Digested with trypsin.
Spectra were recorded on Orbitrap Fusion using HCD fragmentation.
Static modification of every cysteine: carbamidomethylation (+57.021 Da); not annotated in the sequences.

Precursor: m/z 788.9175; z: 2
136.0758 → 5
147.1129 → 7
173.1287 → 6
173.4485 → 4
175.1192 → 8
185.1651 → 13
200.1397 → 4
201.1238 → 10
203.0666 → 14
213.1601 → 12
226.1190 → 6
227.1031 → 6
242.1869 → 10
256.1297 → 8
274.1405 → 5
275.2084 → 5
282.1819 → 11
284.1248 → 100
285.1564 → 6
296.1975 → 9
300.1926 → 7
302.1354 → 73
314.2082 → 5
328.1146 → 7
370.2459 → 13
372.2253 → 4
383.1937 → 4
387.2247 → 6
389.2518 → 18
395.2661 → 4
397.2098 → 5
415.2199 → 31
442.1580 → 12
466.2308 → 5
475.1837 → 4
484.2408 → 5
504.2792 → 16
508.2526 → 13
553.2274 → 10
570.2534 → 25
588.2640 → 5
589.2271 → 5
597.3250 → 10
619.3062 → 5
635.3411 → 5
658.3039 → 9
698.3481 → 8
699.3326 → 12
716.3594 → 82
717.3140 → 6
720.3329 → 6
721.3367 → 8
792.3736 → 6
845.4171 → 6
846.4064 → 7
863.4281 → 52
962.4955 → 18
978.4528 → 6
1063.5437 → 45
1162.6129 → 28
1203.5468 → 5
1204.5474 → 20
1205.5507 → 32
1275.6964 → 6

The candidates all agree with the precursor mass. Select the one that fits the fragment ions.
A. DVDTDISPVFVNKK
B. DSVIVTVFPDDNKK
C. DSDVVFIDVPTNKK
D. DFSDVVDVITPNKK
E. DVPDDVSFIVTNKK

Answer: B, DSVIVTVFPDDNKK. b and y ion matches: 3 for A, 14 for B, 4 for C, 3 for D and 3 for E.

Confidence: 99%
Matched peaks: 147.11 -> y1, 275.21 -> y2, 389.25 -> y3, 504.28 -> y4, 619.31 -> y5, 716.36 -> y6, 863.43 -> y7, 962.50 -> y8, 1063.54 -> y9, 1162.61 -> y10, 1275.70 -> y11, 203.07 -> b2, 302.14 -> b3, 415.22 -> b4, 372.23 -> y3-17, 698.35 -> y6-18, 699.33 -> y6-17, 845.42 -> y7-18, 846.41 -> y7-17, 284.12 -> b3-18, 397.21 -> b4-18, 597.33 -> b6-18, 274.14 -> a3, 387.22 -> a4, 173.13 -> int VT-28, 185.17 -> int VI-28, 201.12 -> int VT, 213.16 -> int VI, 282.18 -> int SVI-18, 296.20 -> int IVT-18, 300.19 -> int SVI, 314.21 -> int IVT, 328.11 -> int PDD, 442.16 -> int PDDN, 475.18 -> int FPDD, 570.25 -> int PDDNK